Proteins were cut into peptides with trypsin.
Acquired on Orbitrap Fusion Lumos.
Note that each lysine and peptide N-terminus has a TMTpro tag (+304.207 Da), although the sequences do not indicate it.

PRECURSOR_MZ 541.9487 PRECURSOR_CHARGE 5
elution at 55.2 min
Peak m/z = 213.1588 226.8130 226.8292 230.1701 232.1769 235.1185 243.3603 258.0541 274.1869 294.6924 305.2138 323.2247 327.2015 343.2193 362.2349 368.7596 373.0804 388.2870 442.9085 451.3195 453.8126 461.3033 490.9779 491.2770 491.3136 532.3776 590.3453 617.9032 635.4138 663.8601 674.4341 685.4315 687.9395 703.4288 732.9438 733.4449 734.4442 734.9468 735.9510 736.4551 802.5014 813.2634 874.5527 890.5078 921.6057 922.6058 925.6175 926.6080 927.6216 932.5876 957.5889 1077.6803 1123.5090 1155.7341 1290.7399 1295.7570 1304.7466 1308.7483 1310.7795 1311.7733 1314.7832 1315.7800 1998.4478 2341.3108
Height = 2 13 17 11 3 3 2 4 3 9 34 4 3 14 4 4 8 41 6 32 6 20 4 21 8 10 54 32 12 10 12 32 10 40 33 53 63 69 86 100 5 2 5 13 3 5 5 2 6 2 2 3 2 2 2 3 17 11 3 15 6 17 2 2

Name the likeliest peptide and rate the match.
GQ(deam)VLVKPGTVKPHK
Chance of being right: 99%

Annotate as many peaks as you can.
294.6924 (y2(2+)); 305.2138 (cleaved tag); 343.2193 (y3(2+)); 362.2349 (b1); 451.3195 (y1); 491.2770 (b2); 491.3136 (y8(3+)); 590.3453 (b3); 617.9032 (b6(2+)); 635.4138 (y9(3+)); 674.4341 (b11(3+)); 685.4315 (y3); 687.9395 (y7(2+)); 703.4288 (b4); 802.5014 (b5)

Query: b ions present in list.
b1, b2, b3, b4, b5, b6 and b11.

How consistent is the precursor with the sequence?
The computed m/z is 541.9495; the error is therefore -1.4 ppm.